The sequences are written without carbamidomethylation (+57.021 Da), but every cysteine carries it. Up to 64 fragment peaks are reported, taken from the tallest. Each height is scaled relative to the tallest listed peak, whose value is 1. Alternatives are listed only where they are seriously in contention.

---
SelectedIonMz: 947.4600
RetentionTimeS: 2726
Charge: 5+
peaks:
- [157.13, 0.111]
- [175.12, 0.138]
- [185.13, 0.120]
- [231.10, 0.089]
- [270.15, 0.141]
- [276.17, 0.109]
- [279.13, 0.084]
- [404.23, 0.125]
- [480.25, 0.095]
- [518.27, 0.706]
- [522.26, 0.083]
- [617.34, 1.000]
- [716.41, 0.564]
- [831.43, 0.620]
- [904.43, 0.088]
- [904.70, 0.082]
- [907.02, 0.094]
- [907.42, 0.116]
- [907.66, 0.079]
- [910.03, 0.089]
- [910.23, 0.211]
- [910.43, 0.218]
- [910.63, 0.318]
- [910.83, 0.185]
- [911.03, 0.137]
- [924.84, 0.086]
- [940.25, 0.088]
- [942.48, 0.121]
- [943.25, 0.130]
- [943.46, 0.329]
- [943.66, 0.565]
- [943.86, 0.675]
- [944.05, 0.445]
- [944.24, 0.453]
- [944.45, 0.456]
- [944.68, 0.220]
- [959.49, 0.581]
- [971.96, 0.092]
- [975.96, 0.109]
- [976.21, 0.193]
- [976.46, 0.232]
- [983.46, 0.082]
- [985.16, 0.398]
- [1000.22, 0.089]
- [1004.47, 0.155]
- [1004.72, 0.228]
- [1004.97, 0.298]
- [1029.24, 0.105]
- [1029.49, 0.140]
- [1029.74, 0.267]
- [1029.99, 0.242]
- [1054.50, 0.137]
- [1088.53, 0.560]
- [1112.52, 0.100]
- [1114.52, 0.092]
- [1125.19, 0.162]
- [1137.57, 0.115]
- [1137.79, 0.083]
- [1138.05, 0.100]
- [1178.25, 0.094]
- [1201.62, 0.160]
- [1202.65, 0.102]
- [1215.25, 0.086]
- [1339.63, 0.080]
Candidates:
  KLATCPFNARHQVPRAEISHHISSCDDRSCIEQDVVNQTR selected as M+1 - 0.65
  KLATCPFN[Deamidated]ARHQVPRAEISHHISSCDDRSCIEQDVVNQTR - 0.10
  KLATCPFNARHQ[Deamidated]VPRAEISHHISSCDDRSCIEQDVVNQTR - 0.10
Organism: Homo sapiens; Measured neutral mass: 4732.264 Da (M+1 peak)
Annotated peaks (top candidate): y5 = 617.34 | y4 = 518.27 | prec-NH3^5 = 943.86 | y7 = 831.43 | y8 = 959.49 | prec-H2O^5 = 943.66 | y6 = 716.41 | y9 = 1088.53 | prec-NH3^5 iso1 = 944.05 | y10 = 1201.62 | y1 = 175.12 | y3 = 404.23 | LA internal = 185.13 | LA-CO internal = 157.13 | y2 = 276.17 | y8++ = 480.25 | b34+++ = 1339.63

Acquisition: The sample was obtained from Homo sapiens. Fragmentation technique: HCD.